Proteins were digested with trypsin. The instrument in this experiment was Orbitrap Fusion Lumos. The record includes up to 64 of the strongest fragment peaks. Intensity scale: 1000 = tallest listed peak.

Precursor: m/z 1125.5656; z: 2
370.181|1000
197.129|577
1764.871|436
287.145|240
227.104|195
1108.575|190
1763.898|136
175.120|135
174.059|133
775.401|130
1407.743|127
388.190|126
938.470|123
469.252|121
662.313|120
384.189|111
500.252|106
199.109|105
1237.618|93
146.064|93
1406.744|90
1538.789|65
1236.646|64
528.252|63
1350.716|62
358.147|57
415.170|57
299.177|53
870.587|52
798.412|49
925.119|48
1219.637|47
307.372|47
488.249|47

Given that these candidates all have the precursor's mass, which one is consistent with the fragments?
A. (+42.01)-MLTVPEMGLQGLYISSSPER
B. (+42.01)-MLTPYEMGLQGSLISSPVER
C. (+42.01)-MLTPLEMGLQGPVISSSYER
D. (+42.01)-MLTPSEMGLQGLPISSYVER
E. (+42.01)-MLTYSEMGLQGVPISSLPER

Best fit: A
Number of matched b and y ions: 12 for A, 4 for B, 4 for C, 5 for D and 4 for E.

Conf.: very high
Marked peaks: {"b3-H2O": 370.181, "internal VP": 197.129, "b2": 287.145, "internal PE": 227.104, "y10": 1108.575, "y16": 1763.898, "y1": 175.120, "b1": 174.059, "y7": 775.401, "y13 isotope": 1407.743, "b3": 388.190, "y8": 938.470, "b4-H2O": 469.252, "y6": 662.313, "y3-NH3": 384.189, "internal PE-CO": 199.109, "a1": 146.064, "y13": 1406.744, "y11": 1236.646, "internal PEMGL": 528.252, "internal PEM": 358.147, "internal PEMG": 415.170, "internal GLQ": 299.177, "y4": 488.249}